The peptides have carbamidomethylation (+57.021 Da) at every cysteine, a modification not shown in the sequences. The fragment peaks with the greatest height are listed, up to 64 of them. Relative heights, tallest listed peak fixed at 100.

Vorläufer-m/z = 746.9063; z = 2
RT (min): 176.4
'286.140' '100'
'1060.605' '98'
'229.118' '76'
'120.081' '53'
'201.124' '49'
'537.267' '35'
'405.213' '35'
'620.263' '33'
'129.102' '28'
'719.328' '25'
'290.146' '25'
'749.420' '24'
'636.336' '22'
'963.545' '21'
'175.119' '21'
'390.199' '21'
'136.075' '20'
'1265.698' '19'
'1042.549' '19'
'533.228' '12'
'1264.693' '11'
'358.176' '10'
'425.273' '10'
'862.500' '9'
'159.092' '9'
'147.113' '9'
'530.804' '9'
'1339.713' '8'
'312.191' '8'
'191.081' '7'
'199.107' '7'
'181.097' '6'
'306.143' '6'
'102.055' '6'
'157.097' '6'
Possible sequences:
  VEGFPTILVFGADK (confident, 99%)
Modifications: none; Molecular formula: C71H109N15O20; Theoretical neutral mass: 1491.7973 Da; Matched intensity: 70%; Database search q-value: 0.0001; Observed mass: 1491.798 Da; Residues the ladder does not order: V1-E2, G11-D13
Matched peaks:
102.055: imm(E)
120.081: imm(F)
129.102: y1-H2O
147.113: y1
181.097: int PT-H2O
199.107: int PT
201.124: a2
229.118: b2
286.140: b3
312.191: int PTI
390.199: y4
425.273: int PTIL
530.804: y10^2+
537.267: y5
636.336: y6
749.420: y7
862.500: y8
963.545: y9
1060.605: y10
1264.693: y12

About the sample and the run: Proteolytic enzyme: trypsin. Instrument | Q Exactive.